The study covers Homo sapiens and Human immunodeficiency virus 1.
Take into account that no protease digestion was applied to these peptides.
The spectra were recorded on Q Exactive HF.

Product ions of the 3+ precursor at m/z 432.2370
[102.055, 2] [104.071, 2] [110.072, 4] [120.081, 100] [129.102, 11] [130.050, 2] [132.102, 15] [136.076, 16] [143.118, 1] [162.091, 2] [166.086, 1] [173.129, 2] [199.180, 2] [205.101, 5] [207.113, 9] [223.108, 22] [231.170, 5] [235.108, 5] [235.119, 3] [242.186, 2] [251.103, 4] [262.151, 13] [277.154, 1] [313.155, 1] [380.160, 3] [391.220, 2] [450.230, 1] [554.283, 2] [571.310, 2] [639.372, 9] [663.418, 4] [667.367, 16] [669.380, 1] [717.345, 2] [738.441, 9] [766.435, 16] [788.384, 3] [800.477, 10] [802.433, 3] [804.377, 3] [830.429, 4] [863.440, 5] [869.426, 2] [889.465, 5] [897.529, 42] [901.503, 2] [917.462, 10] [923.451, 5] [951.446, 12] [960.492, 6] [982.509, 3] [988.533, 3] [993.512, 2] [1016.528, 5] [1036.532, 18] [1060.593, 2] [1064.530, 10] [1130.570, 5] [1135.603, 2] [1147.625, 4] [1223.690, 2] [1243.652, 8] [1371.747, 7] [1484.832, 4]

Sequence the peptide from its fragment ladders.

Precursor (3+) at m/z 432.2370: neutral mass 1293.689 Da.

Beginning at water plus a proton (19.018), read the y ions from the C-terminus:
y1 132.102: +113.084 = L/I
y2 231.170: +99.068 = V
y(n) 663.418: +432.248 = a stretch of undetermined residues
y(n) 800.477: +137.059 = H
y(n) 897.529: +97.052 = P
y(n) 1060.593: +163.064 = Y
y(n) 1147.625: +87.032 = S
MH+ - last y ion: 147.07 = F

b ladder from the N-terminus, baseline proton = 1.007:
b2 235.108: +234.101 = perhaps A + Y, or F + S, or H + P (order unknown)
b(n) 788.384: +553.276 = a stretch of undetermined residues
b(n) 951.446: +163.062 = Y
b(n) 1064.530: +113.084 = L/I
From the end of the b ladder to the whole peptide (MH+, less water): 212.16 = perhaps L/I + V (order unknown)

b 788.384 plus y 663.418 differs from the neutral mass plus two protons by 156.10 = R

The matched peptide reads FSYPHRYLVL and has a calculated mass of 1293.687 Da. Note that the steps do not separate L from I.

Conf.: secure
Assigned peaks: 110.072 H immonium, 120.081 F immonium, 132.102 y1+, 136.076 Y immonium, 207.113 a2+, 223.108 int. SY-CO, 231.170 y2+, 235.108 b2+, 235.119 int. PH, 251.103 int. SY, 277.154 int. YL, 380.160 b3-H2O+, 391.220 int. PHR, 554.283 int. YPHR, 663.418 y5+, 667.367 int. PHRYL, 766.435 int. PHRYLV, 788.384 b6+, 800.477 y6+, 897.529 y7+, 923.451 a7+, 951.446 b7+, 1036.532 a8+, 1060.593 y8+, 1064.530 b8+, 1147.625 y9+